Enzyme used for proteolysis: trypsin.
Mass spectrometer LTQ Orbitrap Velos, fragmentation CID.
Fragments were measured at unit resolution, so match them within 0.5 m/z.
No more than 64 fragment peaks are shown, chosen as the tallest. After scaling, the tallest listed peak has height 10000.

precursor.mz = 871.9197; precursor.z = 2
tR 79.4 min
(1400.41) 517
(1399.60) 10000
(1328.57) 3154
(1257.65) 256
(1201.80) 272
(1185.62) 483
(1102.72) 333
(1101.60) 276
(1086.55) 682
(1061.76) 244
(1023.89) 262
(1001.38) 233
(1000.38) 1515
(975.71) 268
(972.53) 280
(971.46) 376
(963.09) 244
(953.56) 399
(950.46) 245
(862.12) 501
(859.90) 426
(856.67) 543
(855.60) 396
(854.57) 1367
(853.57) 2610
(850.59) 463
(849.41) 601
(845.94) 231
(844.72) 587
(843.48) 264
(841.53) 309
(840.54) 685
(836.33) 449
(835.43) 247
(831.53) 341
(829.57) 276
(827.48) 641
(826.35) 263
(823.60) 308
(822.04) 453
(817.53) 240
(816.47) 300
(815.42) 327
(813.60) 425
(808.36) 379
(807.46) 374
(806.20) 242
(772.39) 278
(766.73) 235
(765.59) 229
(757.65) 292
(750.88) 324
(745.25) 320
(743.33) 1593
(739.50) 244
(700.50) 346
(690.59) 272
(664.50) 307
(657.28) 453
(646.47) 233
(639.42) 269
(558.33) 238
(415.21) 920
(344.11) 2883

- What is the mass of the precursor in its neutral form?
  Using (m/z − 1.00728) × 2, the mass is 1741.825 Da.

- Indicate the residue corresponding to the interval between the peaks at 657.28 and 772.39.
  Gap of 115.11 observed, consistent with residue mass 115.03 for aspartate (D).

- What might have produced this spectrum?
  DVDDLVDDIKEAAPEV, 99%

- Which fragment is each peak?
  344.11 [y3] | 415.21 [y4] | 743.33 [y7] | 971.46 [y9] | 1086.55 [y10] | 1185.62 [y11] | 558.33 [b5] | 657.28 [b6] | 772.39 [b7] | 1000.38 [b9] | 1257.65 [b11] | 1328.57 [b12] | 1399.60 [b13] | 972.53 [y9 M+1] | 1001.38 [b9 M+1] | 1400.41 [b13 M+1]

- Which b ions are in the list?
  b5, b6, b7, b9, b11, b12 and b13.